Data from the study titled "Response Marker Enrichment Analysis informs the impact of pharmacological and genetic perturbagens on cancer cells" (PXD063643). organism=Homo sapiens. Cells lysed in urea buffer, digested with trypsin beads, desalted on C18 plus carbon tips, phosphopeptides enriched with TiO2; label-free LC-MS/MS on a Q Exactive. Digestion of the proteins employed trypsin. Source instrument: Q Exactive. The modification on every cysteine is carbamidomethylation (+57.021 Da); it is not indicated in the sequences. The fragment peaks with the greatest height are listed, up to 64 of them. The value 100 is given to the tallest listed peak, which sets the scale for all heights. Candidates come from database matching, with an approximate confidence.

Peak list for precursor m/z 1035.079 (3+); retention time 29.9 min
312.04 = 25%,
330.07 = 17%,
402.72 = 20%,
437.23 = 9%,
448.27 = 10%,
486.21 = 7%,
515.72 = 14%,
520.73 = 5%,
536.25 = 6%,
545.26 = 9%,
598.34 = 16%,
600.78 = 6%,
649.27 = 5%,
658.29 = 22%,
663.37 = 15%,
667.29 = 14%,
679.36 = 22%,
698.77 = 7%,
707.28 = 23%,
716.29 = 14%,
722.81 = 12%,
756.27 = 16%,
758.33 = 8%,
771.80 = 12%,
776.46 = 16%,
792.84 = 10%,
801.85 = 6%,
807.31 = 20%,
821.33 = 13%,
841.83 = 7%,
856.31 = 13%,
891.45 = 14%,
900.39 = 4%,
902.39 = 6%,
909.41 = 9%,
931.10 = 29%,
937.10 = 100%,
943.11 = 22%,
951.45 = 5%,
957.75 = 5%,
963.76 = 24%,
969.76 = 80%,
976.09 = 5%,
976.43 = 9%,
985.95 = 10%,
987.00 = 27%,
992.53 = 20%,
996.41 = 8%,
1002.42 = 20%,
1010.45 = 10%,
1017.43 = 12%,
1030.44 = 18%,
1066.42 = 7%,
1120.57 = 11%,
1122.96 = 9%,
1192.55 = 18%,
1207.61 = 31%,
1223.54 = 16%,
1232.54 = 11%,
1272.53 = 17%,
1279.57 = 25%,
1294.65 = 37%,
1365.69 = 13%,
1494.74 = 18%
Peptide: RGLRDS(ph)HS(ph)S(ph)EEDEASSQTDLSQTISK (prob. 85%)
Matched intensity: 26%; Backbone bonds with an ion: 11 of 25; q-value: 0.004; Protein match: Torsin-1A-interacting protein 1 (TOR1AIP1, Q5JTV8); Position in protein: 149-174; Organism: Homo sapiens; Measured neutral mass: 3102.215 Da; Stretches of unproven order: R1-D5, S6-H7, S8-D12, T18-D19, S21-Q22, T23-K26
Peak identities: 448.27 is y4, 663.37 is y6, 776.46 is y7, 992.53 is y9, 1120.57 is y10, 1207.61 is y11, 1294.65 is y12, 1365.69 is y13, 1494.74 is y14, 598.34 is b5, 902.39 is b7, 402.72 is b7-H3PO4++, 486.21 is b8-H3PO4++, 698.77 is b11-H3PO4++, 756.27 is b12-H3PO4++, 856.31 is b14-H3PO4++, 1002.42 is prec-H3PO4+++